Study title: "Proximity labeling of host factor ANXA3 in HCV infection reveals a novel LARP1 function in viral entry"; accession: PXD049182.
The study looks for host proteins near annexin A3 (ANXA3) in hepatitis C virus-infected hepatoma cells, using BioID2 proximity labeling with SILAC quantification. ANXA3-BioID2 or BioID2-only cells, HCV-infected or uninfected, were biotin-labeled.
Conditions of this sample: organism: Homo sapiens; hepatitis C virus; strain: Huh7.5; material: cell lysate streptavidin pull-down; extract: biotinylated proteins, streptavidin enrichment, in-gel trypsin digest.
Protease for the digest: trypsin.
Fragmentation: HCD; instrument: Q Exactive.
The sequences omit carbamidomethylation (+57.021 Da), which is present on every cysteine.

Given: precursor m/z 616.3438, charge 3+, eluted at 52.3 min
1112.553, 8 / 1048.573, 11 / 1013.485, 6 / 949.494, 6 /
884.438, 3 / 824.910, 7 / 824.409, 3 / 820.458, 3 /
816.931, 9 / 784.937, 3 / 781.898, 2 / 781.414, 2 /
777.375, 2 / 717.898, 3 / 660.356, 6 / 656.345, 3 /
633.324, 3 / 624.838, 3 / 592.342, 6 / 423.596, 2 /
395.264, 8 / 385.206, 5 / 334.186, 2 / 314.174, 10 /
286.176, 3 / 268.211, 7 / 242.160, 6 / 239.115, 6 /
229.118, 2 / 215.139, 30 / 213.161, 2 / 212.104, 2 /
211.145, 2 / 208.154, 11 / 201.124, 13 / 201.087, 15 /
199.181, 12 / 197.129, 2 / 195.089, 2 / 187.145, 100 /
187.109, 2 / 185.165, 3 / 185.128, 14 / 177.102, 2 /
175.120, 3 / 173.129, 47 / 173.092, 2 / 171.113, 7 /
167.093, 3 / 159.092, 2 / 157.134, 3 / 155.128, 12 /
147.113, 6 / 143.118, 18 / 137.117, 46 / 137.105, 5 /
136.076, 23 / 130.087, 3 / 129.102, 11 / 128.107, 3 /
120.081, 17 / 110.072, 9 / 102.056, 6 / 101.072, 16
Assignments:
185.128 y1 +R(+10.01)
395.264 y3 +PL
656.345 y5 +NM(+15.99)
884.438 y7 +LD
1013.485 y8 +E
1112.553 y9 +V
624.838 y10^2+ +K(+8.01)
660.356 y11^2+ +A
781.414 y13^2+ +EI
816.931 y14^2+ +A
215.139 b2 +TL
286.176 b3 +A
592.342 y5-64
949.494 y8-64
784.937 y14-64^2+
197.129 b2-18
187.145 a2
385.206 AEIA internal
102.056 imm E
Candidate peptides:
* TLAEIAK(+8.01)VELDNM(+15.99)PLR(+10.01) - 0.99
Mods: a heavy SILAC label on K7, oxidation on M13 and a heavy SILAC label on R16 | Elemental formula: C67[13C]12H137N15[15N]6O26S | Monoisotopic mass: 1845.9989 Da | Share of listed intensity explained: 38% | Backbone bonds with an ion: 10 of 15 | Order not fixed by the main ion series: T1-L2, E4-I5, L10-D11, N12-M13, P14-L15